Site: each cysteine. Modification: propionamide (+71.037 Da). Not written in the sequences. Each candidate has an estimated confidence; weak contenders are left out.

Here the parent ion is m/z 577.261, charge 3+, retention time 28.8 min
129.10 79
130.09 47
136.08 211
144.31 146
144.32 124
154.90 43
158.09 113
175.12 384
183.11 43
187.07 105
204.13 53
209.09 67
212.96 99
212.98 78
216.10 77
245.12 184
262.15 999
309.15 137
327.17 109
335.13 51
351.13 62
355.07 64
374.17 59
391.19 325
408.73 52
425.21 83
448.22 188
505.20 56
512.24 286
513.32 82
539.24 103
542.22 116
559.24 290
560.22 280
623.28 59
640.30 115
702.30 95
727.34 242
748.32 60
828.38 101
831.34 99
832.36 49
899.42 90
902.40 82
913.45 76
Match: PTQPDYEATSQSYSR 99%
Modifications: none; Molecular formula: C73H108N20O29; Explained intensity: 57%; Taxon: Bos taurus; Observed mass: 1728.761 Da; Cleavage: one end was not made by the enzyme; Order not fixed by the main ion series: P1-Q3, P4-D5
Assignments:
ion	m/z
y2	262.15
y1	175.12
y4	512.24
y6	727.34
imm Y	136.08
y2-NH3	245.12
b3-H2O	309.15
y5	640.30
y1-NH3	158.09
b3	327.17
b5	539.24
y7	828.38
b7	831.34
b6	702.30
y8	899.42
y3	425.21
b8	902.40
internal SQ	216.10
y5-NH3	623.28

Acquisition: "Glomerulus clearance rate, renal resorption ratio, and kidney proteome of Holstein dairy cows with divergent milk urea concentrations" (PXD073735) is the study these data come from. Derived from Bos taurus. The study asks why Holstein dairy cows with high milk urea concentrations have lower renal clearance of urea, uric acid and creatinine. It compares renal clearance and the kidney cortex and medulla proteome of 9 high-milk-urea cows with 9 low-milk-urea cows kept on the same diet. Experimental condition: strain: German Holstein; material: kidney cortex and medulla; medium: total mixed ration, 15% crude protein. Peptides were generated by digestion with trypsin. Mass spectrometer used: Q Exactive HF.